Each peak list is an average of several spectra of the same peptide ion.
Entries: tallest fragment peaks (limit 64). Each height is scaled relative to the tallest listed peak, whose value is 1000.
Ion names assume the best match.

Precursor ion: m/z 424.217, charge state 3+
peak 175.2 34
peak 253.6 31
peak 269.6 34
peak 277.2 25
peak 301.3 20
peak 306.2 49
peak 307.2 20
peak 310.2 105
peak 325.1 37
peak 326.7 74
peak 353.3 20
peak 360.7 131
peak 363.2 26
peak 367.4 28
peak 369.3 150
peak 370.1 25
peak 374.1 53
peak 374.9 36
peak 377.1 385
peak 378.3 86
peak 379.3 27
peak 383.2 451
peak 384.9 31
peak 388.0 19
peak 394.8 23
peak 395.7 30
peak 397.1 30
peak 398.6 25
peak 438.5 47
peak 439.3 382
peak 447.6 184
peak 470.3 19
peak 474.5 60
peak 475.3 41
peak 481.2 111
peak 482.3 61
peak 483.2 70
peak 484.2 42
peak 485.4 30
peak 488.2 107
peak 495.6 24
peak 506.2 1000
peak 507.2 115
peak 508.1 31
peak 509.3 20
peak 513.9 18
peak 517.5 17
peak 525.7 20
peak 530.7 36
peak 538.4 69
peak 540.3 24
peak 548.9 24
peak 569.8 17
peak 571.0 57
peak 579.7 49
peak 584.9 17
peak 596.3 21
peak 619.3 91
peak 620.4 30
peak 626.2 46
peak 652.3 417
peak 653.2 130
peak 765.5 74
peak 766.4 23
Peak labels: y3 = 377.1; y4 = 506.2; y5 = 619.3; y5²⁺ = 310.2; y7²⁺ = 395.7; b4 = 481.2; b5 = 538.4; b5²⁺ = 269.6; b6 = 652.3; b6²⁺ = 326.7; b7 = 765.5; b7²⁺ = 383.2; b8²⁺ = 447.6; b9²⁺ = 483.2; y4-H2O = 488.2; y3 M+1 = 378.3; y4 M+1 = 507.2; y5 M+1 = 620.4; b6 M+1 = 653.2; b7 M+1 = 766.4
Assignment: HVPFGNIEAMR
Confidence in the match: high
Monoisotopic mass: 1269.6288 Da
Explained intensity: 65%
Protein: Putrescine aminotransferase (patA, P42588)
Location: 209-219
Protein's organism: Escherichia coli
Stretches of unproven order: H1-F4, M10-R11

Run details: Origin (species): Escherichia coli. Fragmentation: CID. The fragment scans are low resolution (about ±0.5 m/z).